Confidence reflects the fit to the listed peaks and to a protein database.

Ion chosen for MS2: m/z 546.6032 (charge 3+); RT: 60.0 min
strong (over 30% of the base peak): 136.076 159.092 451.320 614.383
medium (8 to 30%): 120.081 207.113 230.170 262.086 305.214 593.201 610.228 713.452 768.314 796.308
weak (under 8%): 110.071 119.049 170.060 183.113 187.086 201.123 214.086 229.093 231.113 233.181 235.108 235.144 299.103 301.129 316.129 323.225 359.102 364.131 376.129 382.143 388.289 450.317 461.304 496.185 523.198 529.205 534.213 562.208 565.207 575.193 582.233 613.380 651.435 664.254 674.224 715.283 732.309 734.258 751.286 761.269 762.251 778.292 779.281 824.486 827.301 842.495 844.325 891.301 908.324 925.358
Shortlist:
1. SFM(+15.99)NNWEVYK(+304.21) (prob. 99%)
Formula: C69[13C]7H109N15[15N]2O21S; Precursor mass error: -0.2 ppm; Bonds covered: 8 of 9
Ion assignments:
- y1, 451.32
- y2, 614.38
- y3, 713.45
- y4, 842.50
- b2, 235.11
- b3, 382.14
- b4, 496.19
- b5, 610.23
- b6, 796.31
- b7, 925.36
- y4-H2O, 824.49
- b3-H2O, 364.13
- b5-NH3, 593.20
- b6-CH4SO, 732.31
- b6-H2O, 778.29
- b6-NH3, 779.28
- b7-NH3, 908.32
- a2, 207.11
- a5, 582.23
- a6, 768.31
- NN internal, 229.09
- M(+15.99)N internal, 262.09
- NW internal, 301.13
- WE internal, 316.13
- M(+15.99)NN internal, 376.13
- FM(+15.99)NN internal, 523.20
- M(+15.99)NNW internal, 562.21
- Imm-F, 120.08
- Imm-Y, 136.08
- Imm-W, 159.09
- intact tag, 305.21

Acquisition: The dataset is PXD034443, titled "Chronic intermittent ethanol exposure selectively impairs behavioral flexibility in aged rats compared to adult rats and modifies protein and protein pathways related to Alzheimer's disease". Material from Rattus norvegicus was analysed. Recorded for this sample: material: hippocampus; time: young adult (8 weeks old at start); tmt mix: ethanol gavage and water gavage rats; fraction: 21. enzyme=trypsin. Acquisition was done on Q Exactive HF.